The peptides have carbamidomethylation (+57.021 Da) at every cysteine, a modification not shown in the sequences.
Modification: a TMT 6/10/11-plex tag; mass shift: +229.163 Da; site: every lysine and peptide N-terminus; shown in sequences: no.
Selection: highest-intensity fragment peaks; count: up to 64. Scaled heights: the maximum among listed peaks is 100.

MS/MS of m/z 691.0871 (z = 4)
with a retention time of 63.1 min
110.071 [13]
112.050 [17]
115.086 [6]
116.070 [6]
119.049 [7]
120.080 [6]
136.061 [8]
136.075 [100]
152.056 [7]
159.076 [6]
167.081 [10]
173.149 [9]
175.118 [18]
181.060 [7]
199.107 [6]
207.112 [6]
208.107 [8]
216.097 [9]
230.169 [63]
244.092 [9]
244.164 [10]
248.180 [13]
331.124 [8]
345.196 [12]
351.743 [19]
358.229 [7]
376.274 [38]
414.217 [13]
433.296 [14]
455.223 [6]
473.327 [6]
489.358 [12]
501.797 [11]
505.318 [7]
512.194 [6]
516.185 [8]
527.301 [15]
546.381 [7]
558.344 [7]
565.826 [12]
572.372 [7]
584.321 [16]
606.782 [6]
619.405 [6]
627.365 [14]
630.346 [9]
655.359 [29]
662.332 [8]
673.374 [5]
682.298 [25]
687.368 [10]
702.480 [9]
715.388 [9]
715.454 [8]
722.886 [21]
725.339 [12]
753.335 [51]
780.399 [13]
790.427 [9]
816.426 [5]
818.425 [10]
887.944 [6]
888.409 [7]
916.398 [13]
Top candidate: DS[+79.9663]LGAYASQDANEQGQDLGKR (0.99)
Precursor error: +2.6 ppm
Matched intensity: 63%
Measured neutral mass: 2760.319 Da
Fragment annotation: y1 (175.118); y4 (702.480); y4++ (351.743); y7++ (501.797); y8++ (565.826); y9++ (630.346); y10++ (687.368); y11++ (722.886); y12++ (780.399); y14++ (887.944); b1 (345.196); b2 (512.194); b4 (682.298); b5 (753.335); b6 (916.398); y3-NH3 (572.372); b2-H3PO4 (414.217); b3-H3PO4 (527.301); b4-H3PO4 (584.321); b5-H3PO4 (655.359); b6-H3PO4 (818.425); a5 (725.339); a6 (888.409); AS internal (159.076); SQ internal (216.097); QD internal (244.092); SQD internal (331.124); Imm-Y (136.075); tag ion (230.169)

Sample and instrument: Sample origin: Homo sapiens. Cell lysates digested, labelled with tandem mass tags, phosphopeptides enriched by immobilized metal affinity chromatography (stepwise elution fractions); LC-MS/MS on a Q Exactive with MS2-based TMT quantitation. Protease: trypsin. Tandem mass spectra were obtained on Q Exactive.